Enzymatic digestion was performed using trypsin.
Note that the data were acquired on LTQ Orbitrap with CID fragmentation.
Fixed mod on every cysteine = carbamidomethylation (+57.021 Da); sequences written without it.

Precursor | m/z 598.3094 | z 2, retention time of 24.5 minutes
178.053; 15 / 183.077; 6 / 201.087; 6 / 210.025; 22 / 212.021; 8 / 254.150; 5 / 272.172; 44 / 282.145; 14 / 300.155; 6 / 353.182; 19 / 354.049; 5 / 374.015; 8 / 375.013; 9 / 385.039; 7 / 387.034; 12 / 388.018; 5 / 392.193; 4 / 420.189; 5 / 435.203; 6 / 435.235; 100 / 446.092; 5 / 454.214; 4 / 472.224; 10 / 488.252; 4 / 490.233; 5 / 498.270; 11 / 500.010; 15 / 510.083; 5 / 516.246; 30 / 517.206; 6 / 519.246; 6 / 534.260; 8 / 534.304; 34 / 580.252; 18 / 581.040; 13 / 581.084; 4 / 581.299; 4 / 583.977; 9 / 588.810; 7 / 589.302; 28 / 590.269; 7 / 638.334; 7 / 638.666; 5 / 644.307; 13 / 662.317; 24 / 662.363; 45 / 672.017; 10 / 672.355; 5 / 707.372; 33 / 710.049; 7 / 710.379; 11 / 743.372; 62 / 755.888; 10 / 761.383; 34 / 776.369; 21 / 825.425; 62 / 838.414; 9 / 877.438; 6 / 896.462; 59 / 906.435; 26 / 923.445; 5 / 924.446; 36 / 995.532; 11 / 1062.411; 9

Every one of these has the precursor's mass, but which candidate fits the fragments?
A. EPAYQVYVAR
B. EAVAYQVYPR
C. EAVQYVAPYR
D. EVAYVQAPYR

EAVAYQVYPR, candidate B. For the b and y ions, the match counts are 0 for A, 14 for B, 7 for C and 4 for D.

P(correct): 99%
Annotation:
b2-H2O 183.077
b2 201.087
y2 272.172
b3-H2O 282.145
b3 300.155
b4-H2O 353.182
y3 435.235
QVYP internal 488.252
y8++ 498.270
b5-H2O 516.246
b5 534.260
y4 534.304
prec-H2O++ 589.302
b6-H2O 644.307
b6 662.317
y5 662.363
b7-H2O 743.372
b7 761.383
y6 825.425
y7 896.462
b8-H2O 906.435
b8 924.446
y8 995.532